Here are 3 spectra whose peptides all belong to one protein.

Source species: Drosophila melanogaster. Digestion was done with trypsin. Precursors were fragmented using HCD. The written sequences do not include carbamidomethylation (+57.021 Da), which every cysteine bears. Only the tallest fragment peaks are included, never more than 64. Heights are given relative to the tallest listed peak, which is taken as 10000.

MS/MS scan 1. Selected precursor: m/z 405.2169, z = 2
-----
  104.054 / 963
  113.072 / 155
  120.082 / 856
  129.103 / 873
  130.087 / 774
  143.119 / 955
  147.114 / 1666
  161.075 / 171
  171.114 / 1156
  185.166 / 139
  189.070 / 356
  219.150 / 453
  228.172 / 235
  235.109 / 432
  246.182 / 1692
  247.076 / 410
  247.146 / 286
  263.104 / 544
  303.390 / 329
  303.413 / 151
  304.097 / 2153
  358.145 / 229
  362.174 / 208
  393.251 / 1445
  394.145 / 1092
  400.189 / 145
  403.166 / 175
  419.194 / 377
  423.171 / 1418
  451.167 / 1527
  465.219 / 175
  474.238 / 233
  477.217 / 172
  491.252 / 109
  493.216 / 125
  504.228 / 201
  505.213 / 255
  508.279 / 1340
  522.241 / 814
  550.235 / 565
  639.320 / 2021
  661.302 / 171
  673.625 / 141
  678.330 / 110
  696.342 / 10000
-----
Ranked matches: {"LGMDFVK": "secure"}
Annotation: 147.114 y1; 246.182 y2; 393.251 y3; 508.279 y4; 639.320 y5; 696.342 y6; 171.114 b2; 129.103 y1-H2O; 130.087 y1-NH3; 228.172 y2-H2O; 491.252 y4-NH3; 678.330 y6-H2O; 143.119 a2; 161.075 internal-GM-CO; 189.070 internal-GM; 219.150 internal-FV-CO; 235.109 internal-DF-CO; 247.076 internal-MD; 247.146 internal-FV; 263.104 internal-DF; 304.097 internal-GMD; 362.174 internal-DFV; 394.145 internal-MDF; 451.167 internal-GMDF; 493.216 internal-MDFV; 104.054 imm M; 120.082 imm F

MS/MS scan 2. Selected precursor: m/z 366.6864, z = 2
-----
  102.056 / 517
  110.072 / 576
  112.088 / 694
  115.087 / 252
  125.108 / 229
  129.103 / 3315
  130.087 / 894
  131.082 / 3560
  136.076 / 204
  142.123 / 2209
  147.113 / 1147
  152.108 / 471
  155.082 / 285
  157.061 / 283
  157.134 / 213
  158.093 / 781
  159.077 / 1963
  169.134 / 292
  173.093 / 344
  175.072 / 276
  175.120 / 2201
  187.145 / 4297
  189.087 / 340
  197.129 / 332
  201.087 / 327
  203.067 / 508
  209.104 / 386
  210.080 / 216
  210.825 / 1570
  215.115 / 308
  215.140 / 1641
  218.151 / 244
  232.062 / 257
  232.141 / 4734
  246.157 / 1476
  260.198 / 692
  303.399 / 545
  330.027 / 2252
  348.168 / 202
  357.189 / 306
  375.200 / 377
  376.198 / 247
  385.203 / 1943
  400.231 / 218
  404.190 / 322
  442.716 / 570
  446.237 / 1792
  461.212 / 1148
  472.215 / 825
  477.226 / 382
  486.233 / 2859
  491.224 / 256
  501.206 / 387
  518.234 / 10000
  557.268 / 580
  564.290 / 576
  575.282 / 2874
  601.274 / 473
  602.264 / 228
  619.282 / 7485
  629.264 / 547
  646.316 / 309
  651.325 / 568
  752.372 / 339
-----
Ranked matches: {"ITGGGDGR": "secure"}
Annotation: 175.120 y1; 232.141 y2; 404.190 y4; 461.212 y5; 518.234 y6; 619.282 y7; 215.140 b2; 158.093 y1-NH3; 215.115 y2-NH3; 501.206 y6-NH3; 601.274 y7-H2O; 197.129 b2-H2O; 187.145 a2; 131.082 internal-TG-CO; 159.077 internal-TG; 112.088 imm R-NH3

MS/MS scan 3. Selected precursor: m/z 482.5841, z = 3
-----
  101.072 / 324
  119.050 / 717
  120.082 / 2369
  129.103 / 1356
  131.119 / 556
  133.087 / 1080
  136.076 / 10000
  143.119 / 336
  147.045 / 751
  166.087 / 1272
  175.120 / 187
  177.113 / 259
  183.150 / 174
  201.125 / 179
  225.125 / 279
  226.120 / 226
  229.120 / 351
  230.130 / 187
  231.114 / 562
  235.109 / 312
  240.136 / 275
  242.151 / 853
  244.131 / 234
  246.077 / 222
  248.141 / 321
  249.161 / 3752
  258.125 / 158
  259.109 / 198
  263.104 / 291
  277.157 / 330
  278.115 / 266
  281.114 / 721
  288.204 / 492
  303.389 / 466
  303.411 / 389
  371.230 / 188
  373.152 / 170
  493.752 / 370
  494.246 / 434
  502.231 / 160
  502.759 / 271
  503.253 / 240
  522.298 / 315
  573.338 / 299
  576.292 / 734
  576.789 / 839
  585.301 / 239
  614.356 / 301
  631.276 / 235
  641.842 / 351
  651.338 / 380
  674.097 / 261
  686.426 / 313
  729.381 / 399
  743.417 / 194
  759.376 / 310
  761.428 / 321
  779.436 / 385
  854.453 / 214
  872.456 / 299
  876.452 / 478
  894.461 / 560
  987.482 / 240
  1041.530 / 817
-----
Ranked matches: {"YIQFDKEKLDF": "secure"}
Annotation: 166.087 y1; 281.114 y2; 522.298 y4; 651.338 y5; 779.436 y6; 894.461 y7; 1041.530 y8; 585.301 y9++; 641.842 y10++; 277.157 b2; 263.104 y2-H2O; 761.428 y6-H2O; 876.452 y7-H2O; 576.292 y9-H2O++; 576.789 y9-NH3++; 249.161 a2; 201.125 internal-LD-CO; 229.120 internal-LD; 242.151 internal-IQ; 244.131 internal-DK; 371.230 internal-EKL; 101.072 imm Q; 120.082 imm F; 136.076 imm Y

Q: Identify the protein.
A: CG16985 protein (BcDNA:RE30174, Q9VZZ6).

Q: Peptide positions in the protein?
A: LGMDFVK (6-12), ITGGGDGR (33-40), YIQFDKEKLDF (139-149).

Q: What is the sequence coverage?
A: 26 of 149 residues covered (17%).